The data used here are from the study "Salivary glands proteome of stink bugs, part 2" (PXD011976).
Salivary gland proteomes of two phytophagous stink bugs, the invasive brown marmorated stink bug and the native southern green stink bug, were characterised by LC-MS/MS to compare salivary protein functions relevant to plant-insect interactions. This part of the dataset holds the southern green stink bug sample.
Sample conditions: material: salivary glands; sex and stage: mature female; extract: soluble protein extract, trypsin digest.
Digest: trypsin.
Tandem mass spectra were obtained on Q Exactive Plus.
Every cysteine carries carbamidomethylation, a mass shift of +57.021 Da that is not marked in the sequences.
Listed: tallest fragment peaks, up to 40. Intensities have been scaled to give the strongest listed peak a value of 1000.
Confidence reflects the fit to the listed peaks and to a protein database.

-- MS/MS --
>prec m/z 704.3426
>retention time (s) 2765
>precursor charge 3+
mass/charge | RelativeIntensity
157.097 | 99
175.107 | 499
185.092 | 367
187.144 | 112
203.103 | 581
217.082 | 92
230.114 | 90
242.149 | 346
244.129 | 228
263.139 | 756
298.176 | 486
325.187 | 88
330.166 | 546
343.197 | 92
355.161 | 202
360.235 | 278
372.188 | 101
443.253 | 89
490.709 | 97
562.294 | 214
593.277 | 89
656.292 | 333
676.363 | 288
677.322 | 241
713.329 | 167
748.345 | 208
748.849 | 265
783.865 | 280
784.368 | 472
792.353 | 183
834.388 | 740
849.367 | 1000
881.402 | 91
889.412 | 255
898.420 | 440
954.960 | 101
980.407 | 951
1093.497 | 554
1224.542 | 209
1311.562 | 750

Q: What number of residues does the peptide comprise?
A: It has 20 residues.

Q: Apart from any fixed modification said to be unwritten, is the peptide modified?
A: Negative.

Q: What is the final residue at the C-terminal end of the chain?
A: Residue: arginine (R).

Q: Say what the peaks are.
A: 849.367 = y8, 980.407 = y9, 1311.562 = y12, 834.388 = y16²⁺, 203.103 = b2, 1093.497 = y10, 175.107 = a2, 298.176 = b3-H2O, 784.368 = y15²⁺+i, 898.420 = y17²⁺, 185.092 = b2-H2O, 242.149 = int IQ, 656.292 = y12²⁺, 783.865 = y15²⁺, 360.235 = y3, 748.849 = y14²⁺+i, 889.412 = y17-H2O²⁺, 677.322 = y6, 244.129 = int DK, 562.294 = y5, 1224.542 = y11, 748.345 = y14²⁺, 792.353 = y7, 372.188 = int QTAA, 954.960 = y18²⁺, 490.709 = y9²⁺, 343.197 = int TIQ, 230.114 = int QT, 325.187 = int TIQ-H2O

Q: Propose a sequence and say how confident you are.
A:
1. TTIQTAAISMLMGDDSDKGR | 99%

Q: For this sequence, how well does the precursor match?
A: The theoretical m/z is 704.3418, which gives an error of +1.2 ppm.

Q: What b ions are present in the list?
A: b2.